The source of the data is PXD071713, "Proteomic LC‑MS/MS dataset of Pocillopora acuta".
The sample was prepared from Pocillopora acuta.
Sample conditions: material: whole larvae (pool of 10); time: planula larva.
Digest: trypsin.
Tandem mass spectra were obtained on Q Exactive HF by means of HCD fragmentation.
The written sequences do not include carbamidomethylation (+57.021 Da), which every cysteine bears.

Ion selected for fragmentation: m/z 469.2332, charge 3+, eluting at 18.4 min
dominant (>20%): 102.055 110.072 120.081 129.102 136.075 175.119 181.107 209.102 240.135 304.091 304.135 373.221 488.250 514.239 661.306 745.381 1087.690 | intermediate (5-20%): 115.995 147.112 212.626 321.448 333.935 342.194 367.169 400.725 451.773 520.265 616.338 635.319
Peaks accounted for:
mz,ion
175.119,y1
373.221,y3
488.250,y4
616.338,y5
745.381,y6
520.265,y8^2
209.102,b2
367.169,b4
514.239,b5
661.306,b6
181.107,a2
102.055,E immonium
110.072,H immonium
120.081,F immonium
Best hit: HASAFFEKDPTR
How sure: high, 99%
Modified residues: none | Theoretical neutral mass: 1404.6786 Da | Error: -0.6 ppm | Explained intensity: 56% | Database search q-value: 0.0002 | Neutral mass: 1404.678 Da | Stretches of unproven order: H1-A2, S3-A4, P10-T11